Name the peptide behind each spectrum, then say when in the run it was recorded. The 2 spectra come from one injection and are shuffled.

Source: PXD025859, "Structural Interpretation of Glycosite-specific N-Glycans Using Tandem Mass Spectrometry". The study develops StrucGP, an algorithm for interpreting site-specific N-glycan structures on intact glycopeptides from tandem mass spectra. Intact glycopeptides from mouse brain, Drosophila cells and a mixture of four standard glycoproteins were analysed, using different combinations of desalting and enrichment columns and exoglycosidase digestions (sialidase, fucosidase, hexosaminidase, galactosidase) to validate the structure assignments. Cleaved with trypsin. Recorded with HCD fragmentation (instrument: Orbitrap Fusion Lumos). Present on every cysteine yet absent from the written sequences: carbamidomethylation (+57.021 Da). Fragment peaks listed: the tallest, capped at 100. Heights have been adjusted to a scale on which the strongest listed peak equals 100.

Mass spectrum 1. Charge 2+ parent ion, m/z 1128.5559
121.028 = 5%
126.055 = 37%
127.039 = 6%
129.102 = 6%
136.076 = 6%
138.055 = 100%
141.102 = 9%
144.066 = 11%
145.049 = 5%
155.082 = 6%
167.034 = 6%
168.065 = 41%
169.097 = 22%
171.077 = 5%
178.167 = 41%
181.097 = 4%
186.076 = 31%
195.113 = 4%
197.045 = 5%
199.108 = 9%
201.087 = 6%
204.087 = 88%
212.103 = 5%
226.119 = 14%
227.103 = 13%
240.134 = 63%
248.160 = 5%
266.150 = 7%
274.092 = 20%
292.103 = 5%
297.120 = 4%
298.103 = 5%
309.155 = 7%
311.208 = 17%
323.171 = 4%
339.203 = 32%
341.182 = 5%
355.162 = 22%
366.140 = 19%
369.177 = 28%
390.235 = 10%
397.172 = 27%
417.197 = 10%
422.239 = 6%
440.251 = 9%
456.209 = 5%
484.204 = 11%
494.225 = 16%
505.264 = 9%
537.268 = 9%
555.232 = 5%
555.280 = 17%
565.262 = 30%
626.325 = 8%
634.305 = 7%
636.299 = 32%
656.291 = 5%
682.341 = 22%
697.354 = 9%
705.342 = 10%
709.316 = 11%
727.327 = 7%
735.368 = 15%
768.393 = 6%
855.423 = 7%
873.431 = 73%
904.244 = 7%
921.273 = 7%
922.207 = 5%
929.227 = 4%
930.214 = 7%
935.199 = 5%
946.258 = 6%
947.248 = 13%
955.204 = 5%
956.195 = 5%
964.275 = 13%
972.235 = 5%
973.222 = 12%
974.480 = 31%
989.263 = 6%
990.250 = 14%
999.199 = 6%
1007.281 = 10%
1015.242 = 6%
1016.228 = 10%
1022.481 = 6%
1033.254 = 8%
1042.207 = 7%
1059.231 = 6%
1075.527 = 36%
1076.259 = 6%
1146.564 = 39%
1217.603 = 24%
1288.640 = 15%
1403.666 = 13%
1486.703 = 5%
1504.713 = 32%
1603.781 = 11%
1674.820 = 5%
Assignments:
- y2, 248.160
- y4, 390.235
- y5, 505.264
- y6, 634.305
- y7, 705.342
- y9, 873.431
- y10, 974.480
- y11, 1075.527
- y12, 1146.564
- y13, 1217.603
- y14, 1288.640
- y15, 1403.666
- y16, 1504.713
- y17, 1603.781
- y18, 1674.820
- y1-H2O, 129.102
- y9-H2O, 855.423
- y16-H2O, 1486.703
- b3-H2O, 297.120
- b3-NH3, 298.103
- b4-NH3, 397.172
- b5-NH3, 494.225
- b6-NH3, 565.262
- b7-NH3, 636.299
- b8-NH3, 735.368
- b11-NH3, 1022.481
- internal PAA, 240.134
- internal VPAA, 339.203
- internal TPAA, 341.182
- internal PAAE, 369.177
- internal PAAVT, 440.251
- internal PAAED, 484.204
- internal PAAVTD, 555.280
Possible peptides:
1) QADVPAAVTDAAATTPAAEDAATK [99%]
tR = 131.7 min

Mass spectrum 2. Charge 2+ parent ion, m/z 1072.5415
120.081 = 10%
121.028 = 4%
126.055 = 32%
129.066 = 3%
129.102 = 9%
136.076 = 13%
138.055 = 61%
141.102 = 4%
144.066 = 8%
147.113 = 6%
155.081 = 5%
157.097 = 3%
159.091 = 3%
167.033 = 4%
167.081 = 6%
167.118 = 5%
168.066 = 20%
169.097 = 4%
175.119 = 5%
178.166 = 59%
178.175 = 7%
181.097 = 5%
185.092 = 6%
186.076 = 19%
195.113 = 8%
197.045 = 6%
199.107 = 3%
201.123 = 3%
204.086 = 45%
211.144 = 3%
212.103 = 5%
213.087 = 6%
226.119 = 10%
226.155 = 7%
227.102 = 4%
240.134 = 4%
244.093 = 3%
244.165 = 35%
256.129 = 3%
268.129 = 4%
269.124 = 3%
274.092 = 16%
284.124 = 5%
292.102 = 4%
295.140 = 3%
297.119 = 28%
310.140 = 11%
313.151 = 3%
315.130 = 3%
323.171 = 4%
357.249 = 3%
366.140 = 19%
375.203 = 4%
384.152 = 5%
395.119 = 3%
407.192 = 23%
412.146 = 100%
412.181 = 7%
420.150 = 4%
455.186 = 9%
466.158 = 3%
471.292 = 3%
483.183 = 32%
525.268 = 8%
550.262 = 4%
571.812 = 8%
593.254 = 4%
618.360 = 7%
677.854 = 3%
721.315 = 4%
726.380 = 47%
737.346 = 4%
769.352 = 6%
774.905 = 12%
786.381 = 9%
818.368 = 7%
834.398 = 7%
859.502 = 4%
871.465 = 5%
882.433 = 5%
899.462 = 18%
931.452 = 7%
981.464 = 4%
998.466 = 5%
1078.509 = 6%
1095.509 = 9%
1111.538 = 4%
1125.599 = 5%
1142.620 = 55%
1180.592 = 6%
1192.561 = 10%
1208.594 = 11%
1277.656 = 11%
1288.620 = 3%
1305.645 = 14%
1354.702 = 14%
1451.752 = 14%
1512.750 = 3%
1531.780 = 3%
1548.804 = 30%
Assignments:
- y1, 147.113
- y2, 244.165
- y3, 357.249
- y4, 471.292
- y5, 618.360
- y7, 859.502
- y10, 1142.620
- y10(2+), 571.812
- y12, 1354.702
- y12(2+), 677.854
- y13, 1451.752
- y13(2+), 726.380
- y14, 1548.804
- y14(2+), 774.905
- b3, 297.119
- b4, 412.146
- b5, 483.183
- y1-H2O, 129.102
- y2-H2O, 226.155
- y10-NH3, 1125.599
- y14-NH3, 1531.780
- b4-NH3, 395.119
- b5-NH3, 466.158
- a3, 269.124
- a4, 384.152
- a5, 455.186
- internal PGE, 284.124
- internal PPD, 310.140
- internal QDA, 315.130
- internal IFN, 375.203
- internal PPPD, 407.192
- internal PGEQ, 412.181
- internal PGEQI, 525.268
- internal PPDPGE, 593.254
- immonium F, 120.081
Possible peptides:
1) [Gln->pyro-Glu]-QGQDAIPPPDPGEQIFNLPK [95%]
tR = 164.7 min